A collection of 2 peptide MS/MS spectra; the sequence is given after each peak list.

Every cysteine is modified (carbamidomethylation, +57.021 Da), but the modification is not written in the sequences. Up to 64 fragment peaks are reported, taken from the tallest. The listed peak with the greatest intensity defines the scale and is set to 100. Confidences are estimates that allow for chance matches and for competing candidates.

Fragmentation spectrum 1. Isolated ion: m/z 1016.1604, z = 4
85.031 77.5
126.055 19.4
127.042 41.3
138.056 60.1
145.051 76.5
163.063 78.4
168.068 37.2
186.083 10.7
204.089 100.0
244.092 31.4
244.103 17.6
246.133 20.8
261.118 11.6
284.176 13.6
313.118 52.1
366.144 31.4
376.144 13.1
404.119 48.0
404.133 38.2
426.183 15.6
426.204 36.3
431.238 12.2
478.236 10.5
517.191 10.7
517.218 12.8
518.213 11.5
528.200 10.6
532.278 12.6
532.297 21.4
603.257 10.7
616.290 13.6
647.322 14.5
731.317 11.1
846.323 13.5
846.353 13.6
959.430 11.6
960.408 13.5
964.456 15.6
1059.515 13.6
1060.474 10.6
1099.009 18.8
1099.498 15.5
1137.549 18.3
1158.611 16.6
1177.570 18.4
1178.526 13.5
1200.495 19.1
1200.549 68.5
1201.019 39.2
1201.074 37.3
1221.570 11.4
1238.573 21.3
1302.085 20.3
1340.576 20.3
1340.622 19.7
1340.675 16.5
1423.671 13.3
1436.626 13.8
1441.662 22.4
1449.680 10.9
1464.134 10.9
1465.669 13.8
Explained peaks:
  204.089 oxonium HexNAc
  1200.549 Y1^2
  138.056 oxonium HexNAc fragment
  404.119 b3
  168.068 oxonium HexNAc-2H2O
  244.092 b2
  366.144 oxonium HexHexNAc
  532.297 y4
  1238.573 y10
  1302.085 Y2^2
  1099.009 Y0^2
  1137.549 y9
  647.322 y5
  1436.626 b12
  284.176 y2
  846.323 b7
  517.218 b4
  431.238 y3
  959.430 b8
  1221.570 y10-NH3
  731.317 b6
  1464.134 Y4^2
  1449.680 y12-NH3
  1060.474 b9
  528.200 oxonium Hex2HexNAc
  478.236 int. TYNV
Peptide call: DQCIVDDITYNVN[+1864.6342]DTFHK
ID confidence: fairly confident
Lower-ranked matches: none
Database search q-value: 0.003; Protein's organism: Homo sapiens

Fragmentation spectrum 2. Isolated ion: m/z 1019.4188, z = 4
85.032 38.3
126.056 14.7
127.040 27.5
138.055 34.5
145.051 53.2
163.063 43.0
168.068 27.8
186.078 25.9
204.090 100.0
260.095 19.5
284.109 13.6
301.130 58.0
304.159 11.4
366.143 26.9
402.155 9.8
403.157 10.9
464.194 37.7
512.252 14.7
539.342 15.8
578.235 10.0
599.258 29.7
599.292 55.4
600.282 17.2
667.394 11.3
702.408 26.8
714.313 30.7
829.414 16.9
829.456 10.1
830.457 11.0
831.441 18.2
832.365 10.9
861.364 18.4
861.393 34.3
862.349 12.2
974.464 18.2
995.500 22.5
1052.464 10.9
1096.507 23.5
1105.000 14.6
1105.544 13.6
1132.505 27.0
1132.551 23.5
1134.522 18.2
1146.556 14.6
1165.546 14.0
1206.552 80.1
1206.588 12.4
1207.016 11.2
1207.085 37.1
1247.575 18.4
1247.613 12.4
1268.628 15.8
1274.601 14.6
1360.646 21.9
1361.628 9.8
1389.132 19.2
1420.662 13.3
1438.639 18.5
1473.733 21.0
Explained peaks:
  204.090 oxonium HexNAc
  1206.552 Y1^2
  301.130 b2
  464.194 b3
  138.055 oxonium HexNAc fragment
  714.313 y6
  168.068 oxonium HexNAc-2H2O
  1132.505 y10
  366.143 oxonium HexHexNAc
  186.078 oxonium HexNAc-H2O
  1360.646 y12
  1473.733 y13
  1389.132 Y3^2
  861.364 y7
  1247.575 y11
  974.464 y8
  1134.522 b10
  512.252 y4
  1105.000 Y0^2
  832.365 b7-NH3
  578.235 b4
Peptide call: YHYN[+1864.6342]GTLLDGTLFDSSYSR via the M+1 peak
ID confidence: fairly confident
Lower-ranked matches: none
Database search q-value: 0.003; Protein's organism: Homo sapiens

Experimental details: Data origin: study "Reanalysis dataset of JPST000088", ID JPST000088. The biological source of the sample is Homo sapiens. Human dermal fibroblast proteome digested, analysed without prefractionation on a two-meter-long monolithic silica C18 capillary column coupled to a TripleTOF 5600; searched with ProteinPilot, X!Tandem and Comet at 1% FDR. Proteolysis: trypsin. Recorded on TripleTOF 5600.